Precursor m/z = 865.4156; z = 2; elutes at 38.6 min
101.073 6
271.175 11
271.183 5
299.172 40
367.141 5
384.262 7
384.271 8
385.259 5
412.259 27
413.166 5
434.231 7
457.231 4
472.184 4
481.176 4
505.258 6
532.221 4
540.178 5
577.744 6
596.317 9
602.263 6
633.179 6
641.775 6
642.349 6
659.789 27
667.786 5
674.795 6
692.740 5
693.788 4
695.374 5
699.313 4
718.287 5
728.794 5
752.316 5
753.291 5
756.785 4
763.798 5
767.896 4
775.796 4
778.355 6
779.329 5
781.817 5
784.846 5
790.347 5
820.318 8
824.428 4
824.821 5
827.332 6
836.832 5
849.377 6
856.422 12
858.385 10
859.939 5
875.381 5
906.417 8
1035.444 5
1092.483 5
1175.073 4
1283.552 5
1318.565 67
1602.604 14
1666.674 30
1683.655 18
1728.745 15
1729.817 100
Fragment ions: a3 = 271.175 | b3 = 299.172 | a4 = 384.262 | b4 = 412.259 | int. PEGE = 413.166 | y12-H2O 2+ = 602.263 | y13 2+ = 659.789 | b7 = 695.374 | y7 = 778.355 | b8 = 824.428 | y8 = 849.377 | precursor-H2O 2+ = 856.422 | y9 = 906.417 | y10 = 1035.444 | y11 = 1092.483 | y13 = 1318.565 | precursor = 1729.817
Call: LGQIPEGEGASEQGMAR
Posterior probability: 0.90
Chemical formula: C70H116N22O27S; Monoisotopic mass: 1728.8101 Da; Mass error: +3.8 ppm; Explained intensity: 52%; Bonds covered: 7 of 16; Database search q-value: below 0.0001; Protein: Calcium/calmodulin-dependent protein kinase type 1B (PNCK, Q6P2M8); Location: 313-329; Order not shown by the fragments: L1-Q3, P5-E6, S11-R17

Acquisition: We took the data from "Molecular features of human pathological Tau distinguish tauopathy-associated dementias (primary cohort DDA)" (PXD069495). This sample is of Homo sapiens origin. Recorded for this sample: material: cerebral cortex; clinical group: chronic traumatic encephalopathy; extract: sarkosyl-insoluble fraction. Protein digestion was performed with trypsin. MS/MS acquired on timsTOF Pro.